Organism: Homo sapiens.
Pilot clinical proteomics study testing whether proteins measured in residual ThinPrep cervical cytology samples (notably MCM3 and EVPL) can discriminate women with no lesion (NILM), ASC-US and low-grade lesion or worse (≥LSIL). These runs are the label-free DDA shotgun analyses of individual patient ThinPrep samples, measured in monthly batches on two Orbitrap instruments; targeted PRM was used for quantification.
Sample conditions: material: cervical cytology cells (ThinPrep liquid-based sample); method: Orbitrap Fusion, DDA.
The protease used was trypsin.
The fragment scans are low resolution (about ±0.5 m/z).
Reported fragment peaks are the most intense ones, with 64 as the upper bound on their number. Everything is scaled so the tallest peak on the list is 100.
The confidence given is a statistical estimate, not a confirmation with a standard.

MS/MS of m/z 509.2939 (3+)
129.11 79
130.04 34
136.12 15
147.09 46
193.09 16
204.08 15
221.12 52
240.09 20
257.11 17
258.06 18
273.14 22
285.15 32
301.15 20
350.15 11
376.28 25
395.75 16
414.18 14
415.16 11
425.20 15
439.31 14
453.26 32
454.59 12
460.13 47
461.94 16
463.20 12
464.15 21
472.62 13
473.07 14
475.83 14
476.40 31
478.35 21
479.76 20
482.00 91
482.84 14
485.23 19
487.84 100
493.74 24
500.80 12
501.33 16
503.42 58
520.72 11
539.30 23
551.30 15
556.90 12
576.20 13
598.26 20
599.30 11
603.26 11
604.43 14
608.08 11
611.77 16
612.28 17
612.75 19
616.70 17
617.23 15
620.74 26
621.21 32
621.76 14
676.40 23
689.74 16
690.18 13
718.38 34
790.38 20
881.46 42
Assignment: GHVILTDTKKSQAK
P(correct): 98%
Mods: none; Elemental formula: C66H116N20O21; Precursor error: -1.6 ppm; Bond coverage: 5 of 13; Taxon: Homo sapiens; Measured neutral mass: 1524.860 Da
Assigned peaks:
  129.11 y1-H2O
  147.09 y1
  204.08 b4²⁺
  395.75 y7²⁺
  453.26 y8²⁺
  503.42 p-H2O³⁺
  603.26 b6-H2O
  616.70 y11²⁺
  621.21 b6
  790.38 y7